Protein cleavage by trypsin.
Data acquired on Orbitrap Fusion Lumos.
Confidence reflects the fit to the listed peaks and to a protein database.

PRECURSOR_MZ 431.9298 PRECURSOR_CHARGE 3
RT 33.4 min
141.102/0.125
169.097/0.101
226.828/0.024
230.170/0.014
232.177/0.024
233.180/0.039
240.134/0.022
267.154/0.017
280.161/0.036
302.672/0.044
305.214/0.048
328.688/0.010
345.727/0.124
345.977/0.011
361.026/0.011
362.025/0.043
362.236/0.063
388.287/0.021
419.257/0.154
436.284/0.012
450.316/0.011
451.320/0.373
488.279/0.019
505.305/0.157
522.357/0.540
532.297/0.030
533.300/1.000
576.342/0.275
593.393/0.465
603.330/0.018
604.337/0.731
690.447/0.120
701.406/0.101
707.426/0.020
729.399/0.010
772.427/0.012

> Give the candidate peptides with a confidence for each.
(+304.21)-GGNAPAAK(+304.21) [confident]

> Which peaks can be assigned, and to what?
{"b3": 533.300, "b4": 604.337, "y2": 522.357, "y3": 593.393, "y1": 451.320, "a4": 576.342, "a3": 505.305, "b2": 419.257, "internal-AP-CO": 141.102, "y4 2+": 345.727, "y4": 690.447, "internal-AP": 169.097, "b1": 362.236, "cleaved tag": 305.214, "internal-APA": 240.134, "b6": 772.427}

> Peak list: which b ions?
b1, b2, b3, b4 and b6.